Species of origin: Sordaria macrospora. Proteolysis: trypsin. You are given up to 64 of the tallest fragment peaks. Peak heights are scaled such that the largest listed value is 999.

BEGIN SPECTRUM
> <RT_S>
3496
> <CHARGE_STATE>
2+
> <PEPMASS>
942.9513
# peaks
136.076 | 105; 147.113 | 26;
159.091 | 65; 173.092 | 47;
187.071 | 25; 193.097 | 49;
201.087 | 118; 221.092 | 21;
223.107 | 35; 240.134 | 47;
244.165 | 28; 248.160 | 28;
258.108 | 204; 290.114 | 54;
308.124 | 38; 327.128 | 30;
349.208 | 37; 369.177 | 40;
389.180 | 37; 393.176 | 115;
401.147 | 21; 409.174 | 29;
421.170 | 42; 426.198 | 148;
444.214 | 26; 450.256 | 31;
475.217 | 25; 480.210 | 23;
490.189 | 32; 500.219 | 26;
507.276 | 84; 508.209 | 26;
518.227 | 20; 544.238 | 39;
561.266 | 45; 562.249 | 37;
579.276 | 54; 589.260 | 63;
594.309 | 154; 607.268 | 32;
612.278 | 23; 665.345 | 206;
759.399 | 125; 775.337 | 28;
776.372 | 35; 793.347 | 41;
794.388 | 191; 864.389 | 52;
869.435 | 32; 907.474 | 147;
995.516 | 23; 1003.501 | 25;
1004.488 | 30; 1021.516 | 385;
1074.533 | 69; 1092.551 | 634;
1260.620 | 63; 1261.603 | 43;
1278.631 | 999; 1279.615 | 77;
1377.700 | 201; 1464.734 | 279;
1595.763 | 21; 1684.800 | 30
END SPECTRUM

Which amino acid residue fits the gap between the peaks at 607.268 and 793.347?
The separation is 186.079, consistent with tryptophan (W) at residue mass 186.079.

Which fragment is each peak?
147.113	y1 +K
248.160	y2 +T
349.208	y3 +T
450.256	y4 +T
507.276	y5 +G
594.309	y6 +S
665.345	y7 +A
794.388	y8 +E
907.474	y9 +L
1021.516	y10 +N
1092.551	y11 +A
1278.631	y12 +W
1377.700	y13 +V
1464.734	y14 +S
201.087	b2 +AE
258.108	b3 +G
421.170	b4 +Y
508.209	b5 +S
607.268	b6 +V
793.347	b7 +W
864.389	b8 +A
776.372	y8-H2O
1003.501	y10-H2O
1004.488	y10-NH3
1074.533	y11-H2O
1260.620	y12-H2O
1261.603	y12-NH3
490.189	b5-H2O
589.260	b6-H2O
775.337	b7-H2O
173.092	a2
393.176	a4
480.210	a5
579.276	a6
187.071	int EG
193.097	int GY-CO
221.092	int GY
290.114	int GYS-H2O
308.124	int GYS
136.076	immonium Y
159.091	immonium W

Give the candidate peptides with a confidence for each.
  AEGYSVWANLEASGTTTK | secure

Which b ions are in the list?
b2, b3, b4, b5, b6, b7 and b8.